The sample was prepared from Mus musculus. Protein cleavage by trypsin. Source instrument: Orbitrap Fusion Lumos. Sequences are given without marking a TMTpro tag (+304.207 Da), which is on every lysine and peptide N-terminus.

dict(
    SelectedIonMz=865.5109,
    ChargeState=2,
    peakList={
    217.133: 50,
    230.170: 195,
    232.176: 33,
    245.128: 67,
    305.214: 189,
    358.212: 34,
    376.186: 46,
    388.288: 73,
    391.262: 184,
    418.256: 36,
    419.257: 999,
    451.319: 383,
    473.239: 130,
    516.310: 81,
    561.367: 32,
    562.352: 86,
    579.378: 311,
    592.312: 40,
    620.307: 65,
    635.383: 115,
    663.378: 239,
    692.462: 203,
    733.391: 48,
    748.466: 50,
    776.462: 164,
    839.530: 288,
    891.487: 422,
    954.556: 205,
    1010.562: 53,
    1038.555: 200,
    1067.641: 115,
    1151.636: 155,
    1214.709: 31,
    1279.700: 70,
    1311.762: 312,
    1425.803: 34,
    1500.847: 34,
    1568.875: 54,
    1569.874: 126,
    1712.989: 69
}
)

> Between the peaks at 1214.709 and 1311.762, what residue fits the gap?
Between the peaks lies a gap of 97.053, matching proline (P), for which the residue mass is 97.053.

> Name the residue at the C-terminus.
Residue: lysine (K).

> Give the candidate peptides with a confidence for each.
NPFLDFLQK
Confidence: 0.99

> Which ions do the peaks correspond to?
217.133 is internal-PF-CO; 245.128 is internal-PF; 305.214 is cleaved tag; 358.212 is internal-PFL; 376.186 is internal-FLD; 391.262 is a1+; 419.257 is b1+; 451.319 is y1+; 473.239 is internal-PFLD; 516.310 is b2+; 561.367 is y2-H2O+; 562.352 is y2-NH3+; 579.378 is y2+; 620.307 is internal-PFLDF; 635.383 is a3+; 663.378 is b3+; 692.462 is y3+; 733.391 is internal-PFLDFL; 748.466 is a4+; 776.462 is b4+; 839.530 is y4+; 891.487 is b5+; 954.556 is y5+; 1010.562 is a6+; 1038.555 is b6+; 1067.641 is y6+; 1151.636 is b7+; 1214.709 is y7+; 1279.700 is b8+; 1311.762 is y8+